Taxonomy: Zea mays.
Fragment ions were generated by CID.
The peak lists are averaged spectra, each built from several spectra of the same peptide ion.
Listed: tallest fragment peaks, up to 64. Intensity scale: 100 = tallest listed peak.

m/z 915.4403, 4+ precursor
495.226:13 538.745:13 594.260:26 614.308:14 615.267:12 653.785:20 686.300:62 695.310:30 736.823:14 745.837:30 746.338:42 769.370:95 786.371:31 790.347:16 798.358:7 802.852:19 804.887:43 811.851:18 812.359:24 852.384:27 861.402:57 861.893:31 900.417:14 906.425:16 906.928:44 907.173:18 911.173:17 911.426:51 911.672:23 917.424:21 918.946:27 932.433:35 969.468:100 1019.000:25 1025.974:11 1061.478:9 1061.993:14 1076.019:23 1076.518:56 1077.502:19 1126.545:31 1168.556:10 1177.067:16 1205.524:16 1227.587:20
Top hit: EREEAAVFGSETTTNVTDLAPPTDVKDEWPEPK [99%]
Chemical formula: C159H244N40O59; Bonds covered: 15 of 32
Fragment matches: 495.226 = b9(2+) | 538.745 = b10(2+) | 594.260 = b11-H2O(2+) | 615.267 = b5 | 653.785 = b12(2+) | 686.300 = b6 | 695.310 = b13-H2O(2+) | 745.837 = b14-H2O(2+) | 746.338 = b14-NH3(2+) | 769.370 = y13(2+) | 802.852 = b15-H2O(2+) | 804.887 = y14(2+) | 811.851 = b15(2+) | 812.359 = b15(2+) M+1 | 852.384 = b16-H2O(2+) | 861.402 = b16(2+) | 861.893 = b16(2+) M+1 | 900.417 = y7 | 911.173 = prec-NH3(4+) | 911.426 = prec-NH3(4+) M+1 | 911.672 = prec-NH3(4+) M+2 | 918.946 = y16(2+) | 932.433 = b8 | 969.468 = y17(2+) | 1019.000 = y18(2+) | 1025.974 = b19(2+) | 1061.478 = b20(2+) | 1061.993 = b20(2+) M+1 | 1076.019 = y19(2+) | 1076.518 = y19(2+) M+1 | 1126.545 = y20(2+) | 1168.556 = y21-NH3(2+) | 1177.067 = y21(2+) | 1205.524 = b11 | 1227.587 = y22(2+)